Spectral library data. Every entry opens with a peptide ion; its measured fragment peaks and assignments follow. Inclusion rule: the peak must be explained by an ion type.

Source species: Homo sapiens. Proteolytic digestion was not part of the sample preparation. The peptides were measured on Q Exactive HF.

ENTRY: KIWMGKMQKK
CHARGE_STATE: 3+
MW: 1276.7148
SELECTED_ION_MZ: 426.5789
Ion m/z	intensity	ion
104.0535	7	immonium M
129.1027	100	y1-H2O
130.0867	8	y1-NH3
147.1130	22	y1
159.0920	19	immonium W
420.9041	20	parent-NH3+++
518.7763	24	y8++
534.3047	23	y4
575.3182	10	y9++
719.4246	38	y6
850.4605	47	y7
1036.5493	10	y8
ID confidence: 99%

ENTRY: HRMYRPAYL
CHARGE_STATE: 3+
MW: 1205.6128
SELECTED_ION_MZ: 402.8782
Ion m/z	intensity	ion
86.0970	21	immonium L/I
110.0718	4	immonium H
132.1020	11	y1
136.0758	26	immonium Y
364.1766	6	b5-NH3++
535.2824	1	y8++
727.3454	3	b5-NH3
744.3705	5	b5
841.4325	4	b6
884.4668	60	a7
895.4363	4	b7-NH3
912.4613	37	b7
1047.5298	100	a8
1075.5242	12	b8
ID confidence: 99%